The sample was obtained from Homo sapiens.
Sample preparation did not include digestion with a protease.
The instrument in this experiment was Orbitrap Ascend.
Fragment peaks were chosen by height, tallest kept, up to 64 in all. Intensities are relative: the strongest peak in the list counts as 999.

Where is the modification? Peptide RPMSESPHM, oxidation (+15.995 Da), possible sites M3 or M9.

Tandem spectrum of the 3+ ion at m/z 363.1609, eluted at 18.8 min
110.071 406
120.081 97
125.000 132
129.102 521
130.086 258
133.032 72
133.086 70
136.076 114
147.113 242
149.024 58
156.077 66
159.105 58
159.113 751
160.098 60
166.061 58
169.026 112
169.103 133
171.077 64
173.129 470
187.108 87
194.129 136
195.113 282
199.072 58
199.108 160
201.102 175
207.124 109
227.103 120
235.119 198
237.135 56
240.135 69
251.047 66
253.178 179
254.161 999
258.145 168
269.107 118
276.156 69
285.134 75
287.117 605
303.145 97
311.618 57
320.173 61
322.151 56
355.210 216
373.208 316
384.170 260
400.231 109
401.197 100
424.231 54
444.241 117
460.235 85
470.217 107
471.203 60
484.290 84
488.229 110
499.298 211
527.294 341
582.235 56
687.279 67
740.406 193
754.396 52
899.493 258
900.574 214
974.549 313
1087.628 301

The assignment to M3 agrees with b3²⁺ at 201.102, y2 at 287.117 and y3 at 384.170, while the assignment to M9 does not. Modification site M3, peptide RPM(ox)SESPHM.

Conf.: 0.99
Peak assignments: y2 = 287.12; y3 = 384.17; y4 = 471.20; y6 = 687.28; b2 = 254.16; b3 = 401.20; b3²⁺ = 201.10; b4 = 488.23; y2-H2O = 269.11; y5-H2O = 582.24; b2-NH3 = 237.14; b4-CH4SO = 424.23; b4-H2O = 470.22; a4 = 460.24; internal SPH = 322.15; Imm-H = 110.07